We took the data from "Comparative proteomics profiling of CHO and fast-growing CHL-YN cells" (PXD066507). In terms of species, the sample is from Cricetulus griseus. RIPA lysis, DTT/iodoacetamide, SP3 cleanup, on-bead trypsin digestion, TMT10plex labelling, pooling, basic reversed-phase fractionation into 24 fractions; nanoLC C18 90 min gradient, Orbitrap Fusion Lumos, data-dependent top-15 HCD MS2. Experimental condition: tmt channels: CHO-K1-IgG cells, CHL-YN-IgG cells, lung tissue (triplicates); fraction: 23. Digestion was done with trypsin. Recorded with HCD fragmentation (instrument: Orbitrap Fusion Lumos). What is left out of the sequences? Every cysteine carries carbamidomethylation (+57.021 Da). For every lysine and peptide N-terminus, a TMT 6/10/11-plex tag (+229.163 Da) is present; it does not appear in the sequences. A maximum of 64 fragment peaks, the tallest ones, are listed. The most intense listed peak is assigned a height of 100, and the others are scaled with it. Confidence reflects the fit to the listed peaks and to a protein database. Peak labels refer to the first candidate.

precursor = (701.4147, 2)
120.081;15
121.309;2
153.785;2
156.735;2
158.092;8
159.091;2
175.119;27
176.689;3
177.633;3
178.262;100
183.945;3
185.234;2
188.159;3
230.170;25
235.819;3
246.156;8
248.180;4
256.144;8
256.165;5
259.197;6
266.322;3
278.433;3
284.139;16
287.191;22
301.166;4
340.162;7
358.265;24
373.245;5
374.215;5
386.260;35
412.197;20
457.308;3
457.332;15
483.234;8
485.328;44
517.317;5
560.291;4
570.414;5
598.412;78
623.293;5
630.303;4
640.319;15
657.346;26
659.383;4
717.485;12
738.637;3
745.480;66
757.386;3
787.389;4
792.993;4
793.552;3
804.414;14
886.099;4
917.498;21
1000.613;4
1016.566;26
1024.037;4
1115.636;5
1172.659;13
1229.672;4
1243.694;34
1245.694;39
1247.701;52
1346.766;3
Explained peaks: imm. F at 120.081, y1-NH3+ at 158.092, imm. W at 159.091, y1+ at 175.119, whole tag at 230.170, y2+ at 246.156, internal PW-CO at 256.144, a1+ at 259.197, internal PW at 284.139, b1+ at 287.191, a2+ at 358.265, y3+ at 374.215, b2+ at 386.260, internal PWQ at 412.197, a3+ at 457.332, internal PWQA at 483.234, b3+ at 485.328, y4+ at 560.291, a4+ at 570.414, b4+ at 598.412, y5-NH3+ at 640.319, y5+ at 657.346, a5+ at 717.485, b5+ at 745.480, y6-NH3+ at 787.389, y6+ at 804.414, y7+ at 917.498, y8+ at 1016.566, y9+ at 1115.636
Rank 1: GVVLFPWQAR - 0.99
Modified residues: only the fixed ones
Error: +1.2 ppm
Matched intensity: 62%
Bond coverage: 9 of 9
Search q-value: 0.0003
Residues whose order the peaks leave open: none